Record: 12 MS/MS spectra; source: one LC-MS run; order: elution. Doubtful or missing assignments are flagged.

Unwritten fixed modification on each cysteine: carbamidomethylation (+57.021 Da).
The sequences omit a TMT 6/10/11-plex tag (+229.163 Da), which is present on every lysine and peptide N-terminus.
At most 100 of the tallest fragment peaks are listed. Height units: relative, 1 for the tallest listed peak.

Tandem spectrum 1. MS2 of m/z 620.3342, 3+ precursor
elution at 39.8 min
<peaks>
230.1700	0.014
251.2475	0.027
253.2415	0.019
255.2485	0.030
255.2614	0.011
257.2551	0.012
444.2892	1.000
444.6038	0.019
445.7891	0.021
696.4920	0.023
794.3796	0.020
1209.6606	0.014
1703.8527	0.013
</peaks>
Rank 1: KHPEDGSAPYGSR (0.60)
Labelled peaks:
mz,ion
696.4920,a2
794.3796,y8
230.1700,whole tag
1209.6606,b7

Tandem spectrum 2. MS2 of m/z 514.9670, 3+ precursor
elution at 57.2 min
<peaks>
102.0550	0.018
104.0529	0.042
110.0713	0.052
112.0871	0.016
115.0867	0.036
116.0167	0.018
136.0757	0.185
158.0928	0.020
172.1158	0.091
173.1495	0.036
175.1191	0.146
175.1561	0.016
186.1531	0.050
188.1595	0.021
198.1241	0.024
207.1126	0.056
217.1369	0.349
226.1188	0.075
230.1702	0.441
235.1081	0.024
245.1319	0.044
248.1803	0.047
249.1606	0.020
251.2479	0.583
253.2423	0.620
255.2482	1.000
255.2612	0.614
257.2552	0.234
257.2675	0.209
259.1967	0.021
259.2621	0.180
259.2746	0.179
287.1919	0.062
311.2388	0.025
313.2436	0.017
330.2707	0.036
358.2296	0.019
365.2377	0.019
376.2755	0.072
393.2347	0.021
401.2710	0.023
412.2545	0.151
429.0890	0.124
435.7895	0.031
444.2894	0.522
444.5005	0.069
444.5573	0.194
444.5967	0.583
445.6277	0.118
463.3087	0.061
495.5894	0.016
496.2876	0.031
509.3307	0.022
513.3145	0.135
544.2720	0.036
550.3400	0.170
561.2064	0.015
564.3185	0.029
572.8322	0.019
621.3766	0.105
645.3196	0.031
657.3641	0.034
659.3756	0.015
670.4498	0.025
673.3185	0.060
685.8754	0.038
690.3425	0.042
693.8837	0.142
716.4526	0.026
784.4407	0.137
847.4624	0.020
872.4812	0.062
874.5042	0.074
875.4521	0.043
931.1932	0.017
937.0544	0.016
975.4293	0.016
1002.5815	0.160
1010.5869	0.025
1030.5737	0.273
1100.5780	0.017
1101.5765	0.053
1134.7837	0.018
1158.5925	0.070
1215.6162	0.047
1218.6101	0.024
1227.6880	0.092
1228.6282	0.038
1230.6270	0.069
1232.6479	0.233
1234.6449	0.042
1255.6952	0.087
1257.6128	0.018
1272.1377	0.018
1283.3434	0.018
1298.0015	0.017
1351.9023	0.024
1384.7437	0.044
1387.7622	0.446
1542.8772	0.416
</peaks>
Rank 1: GPCEKPQIR (0.90)
Calculated mass: 1541.8754 Da
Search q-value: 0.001
Labelled peaks:
mz,ion
230.1702,whole tag
1542.8772,p
1030.5737,b5
1002.5815,a5
175.1191,y1
513.3145,y4
1227.6880,a7
1255.6952,b7
287.1919,b1
673.3185,b4
544.2720,b3
496.2876,y4-NH3
645.3196,a4
435.7895,y5++
564.3185,b6++
259.1967,a1
158.0928,y1-NH3
102.0550,imm(E)
112.0871,imm(R-NH3)

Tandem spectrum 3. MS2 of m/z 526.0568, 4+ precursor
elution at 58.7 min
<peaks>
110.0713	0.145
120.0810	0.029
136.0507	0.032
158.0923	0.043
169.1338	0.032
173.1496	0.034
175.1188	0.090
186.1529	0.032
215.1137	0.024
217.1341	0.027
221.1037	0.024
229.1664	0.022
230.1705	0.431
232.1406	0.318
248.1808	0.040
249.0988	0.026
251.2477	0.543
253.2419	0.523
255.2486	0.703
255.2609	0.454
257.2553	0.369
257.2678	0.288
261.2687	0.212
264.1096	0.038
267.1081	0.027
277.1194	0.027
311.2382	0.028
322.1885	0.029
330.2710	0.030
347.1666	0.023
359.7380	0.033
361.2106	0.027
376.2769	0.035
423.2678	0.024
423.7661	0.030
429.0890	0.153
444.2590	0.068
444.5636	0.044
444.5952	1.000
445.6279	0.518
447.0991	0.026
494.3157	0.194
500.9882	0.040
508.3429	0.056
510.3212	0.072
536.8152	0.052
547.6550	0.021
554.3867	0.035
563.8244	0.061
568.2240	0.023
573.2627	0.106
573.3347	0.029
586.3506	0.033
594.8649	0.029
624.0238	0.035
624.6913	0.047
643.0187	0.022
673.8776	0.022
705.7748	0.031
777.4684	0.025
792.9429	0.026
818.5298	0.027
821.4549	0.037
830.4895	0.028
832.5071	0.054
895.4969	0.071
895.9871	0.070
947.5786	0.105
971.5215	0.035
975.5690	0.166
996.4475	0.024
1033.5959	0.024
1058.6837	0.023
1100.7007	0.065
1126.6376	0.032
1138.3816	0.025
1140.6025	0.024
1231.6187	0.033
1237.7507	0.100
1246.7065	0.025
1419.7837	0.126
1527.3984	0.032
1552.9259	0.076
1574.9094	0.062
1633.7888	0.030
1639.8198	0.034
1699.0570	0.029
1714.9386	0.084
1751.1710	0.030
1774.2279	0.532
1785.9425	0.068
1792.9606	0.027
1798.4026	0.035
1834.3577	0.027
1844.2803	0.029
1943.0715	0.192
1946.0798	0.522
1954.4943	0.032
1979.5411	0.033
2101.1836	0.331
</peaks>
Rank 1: MKQEPVKPEDGR (0.90)
Calculated mass: 2100.1970 Da
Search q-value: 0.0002
Taxon: Cyprinodon variegatus
Labelled peaks:
mz,ion
230.1705,whole tag
232.1406,y2
975.5690,b4
573.2627,y5
947.5786,a4
175.1188,y1
510.3212,b7+++
563.8244,y8++
536.8152,b5++
158.0923,y1-NH3
624.0238,b10+++
586.3506,b6++
359.7380,b2++
1126.6376,y8
423.7661,b3++
818.5298,a3
361.2106,b1
215.1137,y2-NH3
347.1666,y3

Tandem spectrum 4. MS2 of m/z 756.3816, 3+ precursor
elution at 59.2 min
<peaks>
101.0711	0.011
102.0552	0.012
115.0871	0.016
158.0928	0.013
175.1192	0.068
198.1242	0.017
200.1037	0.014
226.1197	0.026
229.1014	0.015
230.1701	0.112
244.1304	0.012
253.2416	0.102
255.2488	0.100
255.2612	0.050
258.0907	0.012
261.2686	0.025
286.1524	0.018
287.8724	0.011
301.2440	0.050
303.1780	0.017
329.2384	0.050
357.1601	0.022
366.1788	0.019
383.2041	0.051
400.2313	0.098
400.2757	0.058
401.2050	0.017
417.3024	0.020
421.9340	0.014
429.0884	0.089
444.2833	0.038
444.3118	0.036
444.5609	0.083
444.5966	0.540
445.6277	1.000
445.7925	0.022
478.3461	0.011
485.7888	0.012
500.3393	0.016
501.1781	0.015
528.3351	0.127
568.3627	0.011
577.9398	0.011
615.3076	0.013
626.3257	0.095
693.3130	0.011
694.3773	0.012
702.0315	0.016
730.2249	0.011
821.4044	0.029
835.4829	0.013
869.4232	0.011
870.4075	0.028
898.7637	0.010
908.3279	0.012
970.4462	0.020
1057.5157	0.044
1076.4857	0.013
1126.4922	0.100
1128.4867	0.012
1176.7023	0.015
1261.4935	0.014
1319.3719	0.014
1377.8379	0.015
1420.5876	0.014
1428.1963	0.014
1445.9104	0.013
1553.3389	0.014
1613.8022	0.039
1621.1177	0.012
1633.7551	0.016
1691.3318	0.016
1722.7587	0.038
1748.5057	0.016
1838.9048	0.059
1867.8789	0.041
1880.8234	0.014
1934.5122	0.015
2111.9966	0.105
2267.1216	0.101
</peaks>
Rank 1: VAQPMQTRPCNEPEPQR (0.99)
Calculated mass: 2266.1150 Da
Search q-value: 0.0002
Labelled peaks:
mz,ion
528.3351,b3
230.1701,whole tag
2267.1216,p
1126.4922,y9
400.2313,y3
626.3257,y5
175.1192,y1
400.2757,b2
383.2041,y3-NH3
329.2384,b1
301.2440,a1
1722.7587,y14-NH3
821.4044,b12++
870.4075,y14++
357.1601,int QPM
286.1524,y2-NH3
303.1780,y2
500.3393,a3
501.1781,int PCNE
158.0928,y1-NH3
102.0552,imm(E)
101.0711,imm(Q)

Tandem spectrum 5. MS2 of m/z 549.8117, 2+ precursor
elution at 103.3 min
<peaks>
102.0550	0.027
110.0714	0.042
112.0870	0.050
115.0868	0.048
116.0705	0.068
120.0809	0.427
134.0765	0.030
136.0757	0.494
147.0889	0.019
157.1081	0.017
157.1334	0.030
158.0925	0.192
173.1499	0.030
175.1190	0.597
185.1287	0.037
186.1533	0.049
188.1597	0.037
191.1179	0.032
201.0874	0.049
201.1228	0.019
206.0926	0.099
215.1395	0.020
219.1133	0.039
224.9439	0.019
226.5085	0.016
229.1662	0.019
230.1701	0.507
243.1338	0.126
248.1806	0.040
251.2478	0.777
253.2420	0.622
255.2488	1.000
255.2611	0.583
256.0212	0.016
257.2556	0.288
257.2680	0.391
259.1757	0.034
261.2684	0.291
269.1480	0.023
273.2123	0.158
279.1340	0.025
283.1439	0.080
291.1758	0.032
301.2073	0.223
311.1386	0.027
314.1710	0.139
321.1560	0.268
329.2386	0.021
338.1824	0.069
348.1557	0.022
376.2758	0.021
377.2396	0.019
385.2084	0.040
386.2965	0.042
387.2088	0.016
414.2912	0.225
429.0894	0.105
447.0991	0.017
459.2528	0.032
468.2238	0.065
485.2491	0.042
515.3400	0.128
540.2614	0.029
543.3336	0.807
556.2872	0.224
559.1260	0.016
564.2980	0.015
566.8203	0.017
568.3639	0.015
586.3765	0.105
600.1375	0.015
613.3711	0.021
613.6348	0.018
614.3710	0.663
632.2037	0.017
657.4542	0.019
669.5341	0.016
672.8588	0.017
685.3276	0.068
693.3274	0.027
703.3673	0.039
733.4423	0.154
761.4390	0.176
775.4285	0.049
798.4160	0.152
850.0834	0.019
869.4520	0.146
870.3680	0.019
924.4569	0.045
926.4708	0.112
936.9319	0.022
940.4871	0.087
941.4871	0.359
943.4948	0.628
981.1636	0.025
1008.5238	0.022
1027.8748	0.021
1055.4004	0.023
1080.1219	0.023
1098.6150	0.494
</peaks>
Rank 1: ALEAFYR (0.99)
Calculated mass: 1097.6072 Da
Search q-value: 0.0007
Labelled peaks:
mz,ion
543.3336,b3
614.3710,b4
175.1190,y1
230.1701,whole tag
136.0757,imm(Y)
1098.6150,p
120.0809,imm(F)
321.1560,y2-NH3
414.2912,b2
556.2872,y4
301.2073,b1
158.0925,y1-NH3
761.4390,b5
273.2123,a1
733.4423,a5
798.4160,y6
314.1710,int LEA
515.3400,a3
586.3765,a4
338.1824,y2
685.3276,y5
468.2238,y3-NH3
112.0870,imm(R-NH3)
485.2491,y3
386.2965,a2
102.0550,imm(E)
348.1557,int EAF
157.1081,y1-H2O

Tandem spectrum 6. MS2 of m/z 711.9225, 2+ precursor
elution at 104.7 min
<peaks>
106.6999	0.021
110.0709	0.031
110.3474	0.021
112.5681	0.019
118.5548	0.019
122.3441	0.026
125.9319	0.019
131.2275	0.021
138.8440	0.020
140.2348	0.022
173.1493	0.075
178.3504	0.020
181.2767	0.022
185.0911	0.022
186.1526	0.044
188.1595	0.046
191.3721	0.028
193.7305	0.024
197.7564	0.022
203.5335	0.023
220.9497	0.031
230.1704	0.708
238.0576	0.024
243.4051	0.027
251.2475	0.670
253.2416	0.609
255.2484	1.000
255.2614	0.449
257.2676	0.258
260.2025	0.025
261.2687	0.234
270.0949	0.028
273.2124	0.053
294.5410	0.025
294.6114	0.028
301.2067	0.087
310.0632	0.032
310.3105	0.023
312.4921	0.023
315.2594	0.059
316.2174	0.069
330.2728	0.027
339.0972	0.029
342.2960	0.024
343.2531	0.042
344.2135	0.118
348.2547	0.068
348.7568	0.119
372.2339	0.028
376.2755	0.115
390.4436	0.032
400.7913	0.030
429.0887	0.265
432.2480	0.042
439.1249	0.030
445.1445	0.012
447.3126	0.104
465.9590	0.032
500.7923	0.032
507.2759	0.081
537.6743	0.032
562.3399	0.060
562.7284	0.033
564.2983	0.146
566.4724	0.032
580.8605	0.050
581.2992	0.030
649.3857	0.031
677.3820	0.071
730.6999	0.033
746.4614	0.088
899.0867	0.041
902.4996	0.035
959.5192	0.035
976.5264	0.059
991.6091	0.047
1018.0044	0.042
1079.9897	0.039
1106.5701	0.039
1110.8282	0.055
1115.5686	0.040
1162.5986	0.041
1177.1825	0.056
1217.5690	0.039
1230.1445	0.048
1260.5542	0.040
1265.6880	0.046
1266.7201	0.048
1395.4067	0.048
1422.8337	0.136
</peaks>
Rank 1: NYGILADAK (0.90)
Calculated mass: 1421.8284 Da
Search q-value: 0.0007
Taxon: Cyprinodon variegatus
Labelled peaks:
mz,ion
230.1704,whole tag
564.2983,b3
1422.8337,p
344.2135,b1
376.2755,y1
447.3126,y2
746.4614,y5
507.2759,b2
677.3820,b4
316.2174,a1
562.3399,y3
976.5264,b7
649.3857,a4

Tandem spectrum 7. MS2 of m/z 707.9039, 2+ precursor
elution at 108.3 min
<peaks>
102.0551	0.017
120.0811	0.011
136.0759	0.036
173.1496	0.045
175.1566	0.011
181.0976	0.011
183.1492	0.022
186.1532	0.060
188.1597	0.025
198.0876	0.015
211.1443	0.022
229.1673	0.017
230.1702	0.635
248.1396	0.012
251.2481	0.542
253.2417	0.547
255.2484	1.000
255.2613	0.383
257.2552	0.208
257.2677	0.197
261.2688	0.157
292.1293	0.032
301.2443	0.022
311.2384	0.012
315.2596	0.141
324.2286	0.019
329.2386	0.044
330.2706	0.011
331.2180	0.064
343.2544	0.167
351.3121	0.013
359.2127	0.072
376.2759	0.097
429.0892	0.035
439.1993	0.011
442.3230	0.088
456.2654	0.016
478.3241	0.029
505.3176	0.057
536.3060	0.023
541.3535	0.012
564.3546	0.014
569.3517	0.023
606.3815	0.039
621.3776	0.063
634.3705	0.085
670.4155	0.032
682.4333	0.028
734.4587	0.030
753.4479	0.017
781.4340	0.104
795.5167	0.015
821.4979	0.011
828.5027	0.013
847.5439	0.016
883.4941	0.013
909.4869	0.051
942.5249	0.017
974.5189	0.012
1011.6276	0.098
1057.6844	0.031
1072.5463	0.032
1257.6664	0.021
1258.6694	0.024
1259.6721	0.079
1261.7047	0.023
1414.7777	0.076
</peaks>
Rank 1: LYQFEEK (0.90)
Calculated mass: 1413.7910 Da
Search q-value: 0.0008
Taxon: Cyprinodon variegatus
Labelled peaks:
mz,ion
230.1702,whole tag
343.2544,b1
315.2596,a1
781.4340,b4
376.2759,y1
634.3705,b3
505.3176,y2
909.4869,y5
606.3815,a3
136.0759,imm(Y)
1072.5463,y6
478.3241,a2
753.4479,a4
102.0551,imm(E)
120.0811,imm(F)
Looks chimeric with: EPLLIGSTK (2+, m/z 708.45): b2 456.2654, y3 564.3546, b3 569.3517, y4 621.3776, b4 682.4333, y5 734.4587, b5 795.5167, y6 847.5439, y8 1057.6844

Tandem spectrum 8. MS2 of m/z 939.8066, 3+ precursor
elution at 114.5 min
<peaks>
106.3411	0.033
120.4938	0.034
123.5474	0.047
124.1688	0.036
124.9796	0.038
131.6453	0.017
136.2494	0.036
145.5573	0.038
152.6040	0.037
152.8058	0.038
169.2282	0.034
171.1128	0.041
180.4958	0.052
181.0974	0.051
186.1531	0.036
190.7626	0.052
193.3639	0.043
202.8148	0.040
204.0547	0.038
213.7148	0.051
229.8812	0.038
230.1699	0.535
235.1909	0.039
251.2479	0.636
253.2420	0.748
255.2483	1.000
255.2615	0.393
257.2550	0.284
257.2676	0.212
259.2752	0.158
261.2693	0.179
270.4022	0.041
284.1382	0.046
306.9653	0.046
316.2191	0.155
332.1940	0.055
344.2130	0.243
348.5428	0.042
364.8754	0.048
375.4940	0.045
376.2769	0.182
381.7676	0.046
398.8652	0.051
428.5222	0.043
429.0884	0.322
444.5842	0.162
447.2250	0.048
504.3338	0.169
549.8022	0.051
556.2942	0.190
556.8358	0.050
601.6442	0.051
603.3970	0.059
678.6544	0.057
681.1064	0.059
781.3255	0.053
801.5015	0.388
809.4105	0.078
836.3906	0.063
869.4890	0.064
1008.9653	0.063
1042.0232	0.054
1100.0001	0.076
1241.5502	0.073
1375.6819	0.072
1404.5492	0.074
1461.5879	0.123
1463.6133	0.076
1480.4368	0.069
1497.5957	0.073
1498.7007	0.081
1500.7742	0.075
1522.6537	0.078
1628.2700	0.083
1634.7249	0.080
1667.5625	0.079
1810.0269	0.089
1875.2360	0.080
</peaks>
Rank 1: NPDNRPEGPWCFTTDPTVQK (0.90)
Calculated mass: 2816.3958 Da
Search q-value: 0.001
Labelled peaks:
mz,ion
230.1699,whole tag
801.5015,y5
344.2130,b1
556.2942,b3
376.2769,y1
504.3338,y2
316.2191,a1
809.4105,b5-NH3
1375.6819,b10-NH3
1008.9653,b15++
603.3970,y3

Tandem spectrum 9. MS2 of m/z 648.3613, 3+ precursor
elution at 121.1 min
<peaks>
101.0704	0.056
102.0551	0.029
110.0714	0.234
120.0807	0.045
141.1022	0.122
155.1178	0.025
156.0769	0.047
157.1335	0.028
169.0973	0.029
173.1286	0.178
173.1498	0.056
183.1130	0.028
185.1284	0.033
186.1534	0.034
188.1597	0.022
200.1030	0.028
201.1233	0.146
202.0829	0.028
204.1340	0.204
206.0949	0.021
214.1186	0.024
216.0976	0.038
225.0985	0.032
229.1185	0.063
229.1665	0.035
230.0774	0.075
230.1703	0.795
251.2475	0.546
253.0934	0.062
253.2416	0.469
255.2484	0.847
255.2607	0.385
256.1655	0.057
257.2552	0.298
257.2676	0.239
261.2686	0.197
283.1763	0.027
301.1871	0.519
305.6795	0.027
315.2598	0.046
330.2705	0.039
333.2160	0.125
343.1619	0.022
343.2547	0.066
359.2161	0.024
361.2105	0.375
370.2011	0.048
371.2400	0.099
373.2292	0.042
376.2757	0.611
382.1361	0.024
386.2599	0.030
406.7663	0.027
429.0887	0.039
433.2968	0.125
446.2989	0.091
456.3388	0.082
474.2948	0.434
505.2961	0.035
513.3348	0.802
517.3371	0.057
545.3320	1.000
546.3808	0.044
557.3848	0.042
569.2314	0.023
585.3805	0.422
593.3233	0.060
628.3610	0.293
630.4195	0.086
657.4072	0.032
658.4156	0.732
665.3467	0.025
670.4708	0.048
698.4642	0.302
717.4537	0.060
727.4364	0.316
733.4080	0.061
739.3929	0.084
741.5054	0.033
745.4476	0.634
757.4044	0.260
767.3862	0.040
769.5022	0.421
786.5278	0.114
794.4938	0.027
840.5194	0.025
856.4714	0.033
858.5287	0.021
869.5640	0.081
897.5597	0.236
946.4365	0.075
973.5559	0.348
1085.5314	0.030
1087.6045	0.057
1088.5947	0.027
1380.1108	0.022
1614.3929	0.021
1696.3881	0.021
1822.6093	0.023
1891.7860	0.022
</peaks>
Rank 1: MIALSIDNVEDHK (0.99)
Calculated mass: 1942.0599 Da
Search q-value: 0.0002
Taxon: Cyprinodon variegatus
Labelled peaks:
mz,ion
545.3320,b3
513.3348,y2
230.1703,whole tag
658.4156,b4
745.4476,b5
376.2757,y1
474.2948,b2
361.2105,b1
973.5559,b7
727.4364,b5-H2O
628.3610,y3
757.4044,y4
110.0714,imm(H)
173.1286,int LS-CO
201.1233,int LS
333.2160,a1
446.2989,a2
630.4195,a4
739.3929,y4-H2O
230.0774,int DN
229.1185,int ID
253.0934,int DH
717.4537,a5
1087.6045,b8
517.3371,a3
370.2011,y4-H2O++
185.1284,int IA
856.4714,y5
225.0985,int DH-CO
102.0551,imm(E)
202.0829,int DN-CO
157.1335,int IA-CO
183.1130,int LS-H2O
305.6795,y3-H2O++
840.5194,b6-H2O
214.1186,int NV
382.1361,int EDH
343.1619,int IDN
858.5287,b6

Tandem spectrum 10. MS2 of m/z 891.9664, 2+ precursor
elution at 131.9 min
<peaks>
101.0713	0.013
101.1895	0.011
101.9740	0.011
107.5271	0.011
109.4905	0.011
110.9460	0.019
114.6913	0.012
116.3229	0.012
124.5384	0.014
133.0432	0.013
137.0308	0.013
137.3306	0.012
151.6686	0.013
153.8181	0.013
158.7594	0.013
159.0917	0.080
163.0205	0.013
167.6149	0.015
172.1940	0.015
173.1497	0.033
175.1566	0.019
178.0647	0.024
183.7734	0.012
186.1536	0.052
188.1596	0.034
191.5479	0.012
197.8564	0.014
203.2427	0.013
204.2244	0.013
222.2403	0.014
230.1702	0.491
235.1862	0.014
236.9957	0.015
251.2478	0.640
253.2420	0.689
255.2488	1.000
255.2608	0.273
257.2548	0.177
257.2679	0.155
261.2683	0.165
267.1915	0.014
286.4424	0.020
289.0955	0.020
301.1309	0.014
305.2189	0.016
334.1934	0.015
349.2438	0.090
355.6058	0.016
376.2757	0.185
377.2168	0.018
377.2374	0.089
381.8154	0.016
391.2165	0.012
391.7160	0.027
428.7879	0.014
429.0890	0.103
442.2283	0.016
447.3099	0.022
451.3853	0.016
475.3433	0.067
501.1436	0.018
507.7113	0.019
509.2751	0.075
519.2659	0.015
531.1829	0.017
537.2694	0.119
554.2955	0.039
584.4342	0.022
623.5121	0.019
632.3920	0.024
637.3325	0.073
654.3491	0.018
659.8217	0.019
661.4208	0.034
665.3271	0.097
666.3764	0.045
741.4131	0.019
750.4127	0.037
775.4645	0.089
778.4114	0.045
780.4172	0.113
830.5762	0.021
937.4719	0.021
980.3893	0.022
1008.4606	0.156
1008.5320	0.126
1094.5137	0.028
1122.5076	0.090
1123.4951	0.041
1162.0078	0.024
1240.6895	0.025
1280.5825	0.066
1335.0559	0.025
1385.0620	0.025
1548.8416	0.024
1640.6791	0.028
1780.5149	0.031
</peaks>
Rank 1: FCQLDDNWVK (0.99)
Calculated mass: 1781.9176 Da
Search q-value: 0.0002
Labelled peaks:
mz,ion
230.1702,whole tag
376.2757,y1
1008.4606,b6
537.2694,b2
665.3271,b3
349.2438,a1
1122.5076,b7
775.4645,y4
377.2374,b1
159.0917,imm(W)
509.2751,a2
637.3325,a3
475.3433,y2
778.4114,b4
750.4127,a4
661.4208,y3
1094.5137,a7
133.0432,imm(C(cam))
101.0713,imm(Q)
Looks chimeric with: LGEHNIDVLEGNEQFINAAK (3+, m/z 890.48): y2 447.3099, y4 632.3920, b4 666.3764, b5 780.4172, b7 1008.5320

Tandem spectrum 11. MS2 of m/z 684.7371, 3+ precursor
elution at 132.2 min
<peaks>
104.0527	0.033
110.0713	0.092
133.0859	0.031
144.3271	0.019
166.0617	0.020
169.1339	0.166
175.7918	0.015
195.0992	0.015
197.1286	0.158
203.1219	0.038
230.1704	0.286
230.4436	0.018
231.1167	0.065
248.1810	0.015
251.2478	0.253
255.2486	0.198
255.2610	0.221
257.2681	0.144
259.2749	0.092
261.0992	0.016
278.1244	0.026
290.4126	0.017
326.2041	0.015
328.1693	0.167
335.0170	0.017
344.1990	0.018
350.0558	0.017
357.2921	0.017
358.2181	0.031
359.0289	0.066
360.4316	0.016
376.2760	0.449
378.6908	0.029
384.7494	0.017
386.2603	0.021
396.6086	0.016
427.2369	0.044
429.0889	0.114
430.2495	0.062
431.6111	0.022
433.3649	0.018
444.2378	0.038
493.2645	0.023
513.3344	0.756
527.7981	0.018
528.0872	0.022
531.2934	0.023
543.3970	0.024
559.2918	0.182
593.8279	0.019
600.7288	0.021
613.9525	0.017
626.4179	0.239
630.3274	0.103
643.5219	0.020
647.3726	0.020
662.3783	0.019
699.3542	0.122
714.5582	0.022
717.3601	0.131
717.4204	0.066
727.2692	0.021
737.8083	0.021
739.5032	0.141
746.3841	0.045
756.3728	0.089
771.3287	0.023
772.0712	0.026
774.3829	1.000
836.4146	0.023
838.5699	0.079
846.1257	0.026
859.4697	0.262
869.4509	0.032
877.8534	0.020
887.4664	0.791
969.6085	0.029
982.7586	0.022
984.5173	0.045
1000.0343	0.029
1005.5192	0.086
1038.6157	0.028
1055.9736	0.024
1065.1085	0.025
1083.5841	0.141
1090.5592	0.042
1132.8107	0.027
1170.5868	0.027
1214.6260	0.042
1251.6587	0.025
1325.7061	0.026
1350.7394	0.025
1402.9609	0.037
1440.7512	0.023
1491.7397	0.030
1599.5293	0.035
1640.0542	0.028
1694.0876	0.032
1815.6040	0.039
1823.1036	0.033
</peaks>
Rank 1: EAEASGLPVMVIIHK (0.99)
Calculated mass: 2051.1855 Da
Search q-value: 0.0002
Taxon: Cyprinodon variegatus
Labelled peaks:
mz,ion
774.3829,b6
887.4664,b7
513.3344,y2
376.2760,y1
230.1704,whole tag
859.4697,a7
626.4179,y3
559.2918,b3
328.1693,int PVM
169.1339,int PV-CO
197.1286,int PV
739.5032,y4
1083.5841,b9
717.3601,b5
699.3542,b5-H2O
630.3274,b4
110.0713,imm(H)
756.3728,b6-H2O
838.5699,y5
231.1167,int VM
430.2495,b2
746.3841,a6
984.5173,b8
427.2369,int PVMV
1214.6260,b10
203.1219,int VM-CO
104.0527,imm(M)
869.4509,b7-H2O
969.6085,y6
531.2934,a3
344.1990,int MVI

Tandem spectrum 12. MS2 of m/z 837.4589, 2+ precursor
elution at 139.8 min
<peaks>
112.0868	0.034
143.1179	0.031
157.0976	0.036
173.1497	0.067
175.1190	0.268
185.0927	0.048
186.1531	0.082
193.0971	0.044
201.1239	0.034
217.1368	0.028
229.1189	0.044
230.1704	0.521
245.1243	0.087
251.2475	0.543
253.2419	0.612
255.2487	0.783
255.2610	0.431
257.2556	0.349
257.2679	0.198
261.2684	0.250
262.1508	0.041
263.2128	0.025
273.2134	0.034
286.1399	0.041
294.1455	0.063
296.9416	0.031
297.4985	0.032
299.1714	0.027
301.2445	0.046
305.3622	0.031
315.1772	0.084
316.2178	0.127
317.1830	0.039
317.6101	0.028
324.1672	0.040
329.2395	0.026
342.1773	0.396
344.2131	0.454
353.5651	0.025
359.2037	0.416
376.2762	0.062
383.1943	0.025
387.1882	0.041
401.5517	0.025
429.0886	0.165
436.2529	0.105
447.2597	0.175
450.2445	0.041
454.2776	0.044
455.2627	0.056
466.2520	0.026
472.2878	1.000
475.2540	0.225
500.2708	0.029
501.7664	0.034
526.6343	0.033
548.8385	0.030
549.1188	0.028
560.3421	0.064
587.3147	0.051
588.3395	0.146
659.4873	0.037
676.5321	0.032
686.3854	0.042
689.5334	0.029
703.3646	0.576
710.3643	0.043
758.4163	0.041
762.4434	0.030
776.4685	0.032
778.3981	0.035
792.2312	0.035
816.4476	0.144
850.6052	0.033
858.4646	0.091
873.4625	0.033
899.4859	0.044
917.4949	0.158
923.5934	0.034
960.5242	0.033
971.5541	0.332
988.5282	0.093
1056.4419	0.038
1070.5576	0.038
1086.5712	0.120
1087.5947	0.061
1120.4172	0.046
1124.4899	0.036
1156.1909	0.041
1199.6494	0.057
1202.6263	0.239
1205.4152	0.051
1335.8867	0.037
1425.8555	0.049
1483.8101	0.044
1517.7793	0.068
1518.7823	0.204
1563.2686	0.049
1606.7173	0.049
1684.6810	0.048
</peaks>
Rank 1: NMIDLTAVDIPSR (0.99)
Calculated mass: 1672.9021 Da
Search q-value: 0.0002
Taxon: Cyprinodon variegatus
Labelled peaks:
mz,ion
472.2878,y4
703.3646,b4
230.1704,whole tag
344.2131,b1
359.2037,y3
342.1773,y3-NH3
971.5541,y9
175.1190,y1
1202.6263,b9
475.2540,b2
447.2597,a2
917.4949,b6
588.3395,b3
816.4476,b5
316.2178,a1
1086.5712,y10
988.5282,b7
858.4646,y8
245.1243,y2-NH3
560.3421,a3
1087.5947,b8
455.2627,y4-NH3
587.3147,y5
185.0927,int PS
454.2776,y4-H2O
899.4859,b6-H2O
229.1189,int ID
686.3854,y6
387.1882,int TAVD
286.1399,int AVD
262.1508,y2
157.0976,int PS-CO
112.0868,imm(R-NH3)
201.1239,int ID-CO

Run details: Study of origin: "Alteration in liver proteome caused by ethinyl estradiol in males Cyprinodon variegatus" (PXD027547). Sample source (organism): Cyprinodon variegatus. Recorded for this sample: run type: fraction series; material: liver; sex: male; TMT mix: 5 ethinyl estradiol 100 ng/L pools and 5 solvent control (DMSO) pools; time: 7 days exposure. The digest was prepared with trypsin. Note that the instrument was LTQ Orbitrap Elite.